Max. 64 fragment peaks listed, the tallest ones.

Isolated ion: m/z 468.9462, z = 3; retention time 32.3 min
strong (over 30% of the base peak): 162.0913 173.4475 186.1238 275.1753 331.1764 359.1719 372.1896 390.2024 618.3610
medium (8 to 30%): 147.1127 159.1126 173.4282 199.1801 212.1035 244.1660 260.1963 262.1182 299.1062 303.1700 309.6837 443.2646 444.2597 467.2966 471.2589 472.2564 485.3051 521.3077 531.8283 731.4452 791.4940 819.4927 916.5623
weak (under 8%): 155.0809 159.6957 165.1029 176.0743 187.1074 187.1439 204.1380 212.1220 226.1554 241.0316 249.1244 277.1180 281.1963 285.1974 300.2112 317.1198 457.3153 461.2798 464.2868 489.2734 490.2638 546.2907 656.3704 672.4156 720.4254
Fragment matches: 147.1127 -> y1; 155.0809 -> int PG; 159.1126 -> int SV-CO; 186.1238 -> int GK; 187.1074 -> int SV; 204.1380 -> y3++; 212.1035 -> int PGG; 260.1963 -> y2; 262.1182 -> int GGF; 275.1753 -> a2; 303.1700 -> b2; 309.6837 -> y6++; 359.1719 -> int PGGF; 372.1896 -> b3-H2O; 390.2024 -> b3; 464.2868 -> y4; 471.2589 -> b4-H2O; 472.2564 -> int PGGFL; 489.2734 -> b4; 521.3077 -> y5; 546.2907 -> b5; 618.3610 -> y6; 656.3704 -> b6-H2O; 731.4452 -> y7; 916.5623 -> y9
Top hit: (+26)-LYSVGKIPGGFLK (high)
Modifications: an acetaldehyde adduct on the N-terminus | Theoretical neutral mass: 1403.8177 Da | Precursor mass error: -0.6 ppm | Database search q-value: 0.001 | From protein: Polyribonucleotide nucleotidyltransferase (pnp, Q18BI4) | Location: 67-79 | Taxon: Clostridioides difficile | Order not fixed by the main ion series: L1-Y2

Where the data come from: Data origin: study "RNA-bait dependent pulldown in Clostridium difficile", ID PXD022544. The origin of the sample is Clostridioides difficile 630. Conditions of this sample: strain: 630; material: cell lysate; extract: RNA-bait pull-down eluate (streptavidin beads). The peptides come from proteins digested with trypsin. Fragmentation by HCD; spectra measured on Orbitrap Fusion.